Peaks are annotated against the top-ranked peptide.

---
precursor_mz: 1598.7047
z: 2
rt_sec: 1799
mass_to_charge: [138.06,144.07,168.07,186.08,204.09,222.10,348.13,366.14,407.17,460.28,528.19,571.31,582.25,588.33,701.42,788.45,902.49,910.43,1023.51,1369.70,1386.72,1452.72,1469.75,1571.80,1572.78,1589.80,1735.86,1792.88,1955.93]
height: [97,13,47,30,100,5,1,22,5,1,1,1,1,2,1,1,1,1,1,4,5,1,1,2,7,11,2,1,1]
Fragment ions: 460.28 y4+, 588.33 y5+ +Q, 701.42 y6+ +L, 788.45 y7+ +S, 902.49 y8+ +N, 571.31 y5-NH3+, 582.25 b5-NH3+, 910.43 b8-NH3+, 1023.51 b9-NH3+, 138.06 ox HexNAc fragment, 144.07 ox HexNAc fragment, 168.07 ox HexNAc-2H2O, 186.08 ox HexNAc-H2O, 204.09 ox HexNAc, 366.14 ox HexHexNAc, 528.19 ox Hex2HexNAc, 1386.72 Y0+, 1589.80 Y1+, 1735.86 Y1+Fuc+, 1792.88 Y2+
Suggested sequence: QELN(HexNAc5Hex4Fuc1)NSLQLAEK
Certainty: high, 90%
Close rivals: n/a
Modified residues: an N-glycan of composition HexNAc5Hex4Fuc1 on N4 | Monoisotopic mass: 3195.3811 Da | Intensity explained: 93% | Backbone bonds with an ion: 5 of 11 | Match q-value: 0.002 | Organism: Equus caballus | Precursor neutral mass: 3195.395 Da

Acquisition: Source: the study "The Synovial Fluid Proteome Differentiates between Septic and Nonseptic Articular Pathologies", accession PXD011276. The sample originates from Equus caballus. Sample details: material: synovial fluid; health: healthy; collection: post mortem, abattoir; extract: ProteoMiner low-abundance protein enrichment, on-bead tryptic digest. Digestion of the proteins employed trypsin. MS/MS acquired on Q Exactive.